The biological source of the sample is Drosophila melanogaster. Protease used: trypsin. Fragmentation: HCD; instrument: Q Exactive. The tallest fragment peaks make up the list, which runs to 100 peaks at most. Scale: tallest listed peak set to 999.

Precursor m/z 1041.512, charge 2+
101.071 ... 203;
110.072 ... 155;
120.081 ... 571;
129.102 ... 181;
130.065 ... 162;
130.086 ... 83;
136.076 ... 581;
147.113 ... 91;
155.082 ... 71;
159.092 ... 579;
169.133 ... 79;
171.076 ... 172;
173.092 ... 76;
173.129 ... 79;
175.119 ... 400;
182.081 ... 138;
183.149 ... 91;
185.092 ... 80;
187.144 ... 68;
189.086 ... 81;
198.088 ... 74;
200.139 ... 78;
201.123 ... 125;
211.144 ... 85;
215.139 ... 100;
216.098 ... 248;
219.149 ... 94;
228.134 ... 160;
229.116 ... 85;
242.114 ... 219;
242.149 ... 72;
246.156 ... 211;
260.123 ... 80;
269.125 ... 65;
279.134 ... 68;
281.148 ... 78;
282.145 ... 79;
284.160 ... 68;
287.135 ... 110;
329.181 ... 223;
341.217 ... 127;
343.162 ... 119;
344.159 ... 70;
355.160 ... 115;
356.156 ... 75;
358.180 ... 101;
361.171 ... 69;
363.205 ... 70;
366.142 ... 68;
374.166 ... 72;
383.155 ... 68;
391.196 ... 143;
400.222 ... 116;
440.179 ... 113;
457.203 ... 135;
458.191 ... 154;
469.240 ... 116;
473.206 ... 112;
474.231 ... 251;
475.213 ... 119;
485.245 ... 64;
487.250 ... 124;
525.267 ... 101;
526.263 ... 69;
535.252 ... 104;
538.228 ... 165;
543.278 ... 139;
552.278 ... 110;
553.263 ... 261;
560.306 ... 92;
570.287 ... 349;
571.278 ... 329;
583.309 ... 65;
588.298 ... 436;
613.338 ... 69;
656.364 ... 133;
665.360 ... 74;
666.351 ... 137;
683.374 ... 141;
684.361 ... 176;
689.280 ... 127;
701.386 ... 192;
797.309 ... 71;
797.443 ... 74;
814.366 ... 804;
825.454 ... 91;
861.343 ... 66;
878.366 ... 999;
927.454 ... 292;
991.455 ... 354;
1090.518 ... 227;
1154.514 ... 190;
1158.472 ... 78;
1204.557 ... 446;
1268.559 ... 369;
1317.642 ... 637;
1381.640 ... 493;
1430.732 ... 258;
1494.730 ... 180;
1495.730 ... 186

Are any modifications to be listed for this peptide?
Yes. Present: oxidation on M15.

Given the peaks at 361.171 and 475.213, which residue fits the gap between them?
The gap comes to 114.042. The residue that fits is asparagine (N), residue mass 114.043.

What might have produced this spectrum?
TSATNLIINYLPQDM(+15.99)TDR, firm

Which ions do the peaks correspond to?
imm. Q at 101.071, imm. Y at 136.076, b2-H2O at 171.076, y1 at 175.119, b2 at 189.086, b3-H2O at 242.114, b3 at 260.123, int. ATN-H2O at 269.125, int. ATN at 287.135, int. TNL at 329.181, int. NLI at 341.217, b4-H2O at 343.162, b4 at 361.171, y3-NH3 at 374.166, y3 at 391.196, int. ATNL at 400.222, b5-H2O at 457.203, b5-NH3 at 458.191, y4-CH4SO at 474.231, b5 at 475.213, y4 at 538.228, a6 at 560.306, b6-H2O at 570.287, b6-NH3 at 571.278, b6 at 588.298, b7-H2O at 683.374, b7-NH3 at 684.361, b7 at 701.386, b8-NH3 at 797.443, y7-CH4SO at 814.366, y7-NH3 at 861.343, y7 at 878.366, y8-CH4SO at 927.454, y8 at 991.455, y9-CH4SO at 1090.518, y9 at 1154.514, y10-CH4SO at 1204.557, y10 at 1268.559, y11-CH4SO at 1317.642, y11 at 1381.640, y12-CH4SO at 1430.732, y12 at 1494.730, y12 isotope at 1495.730

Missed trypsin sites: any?
No missed cleavages.

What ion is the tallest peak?
m/z 878.366 is due to y7, that is, the last 7 residues (PQDMTDR), charge 1+.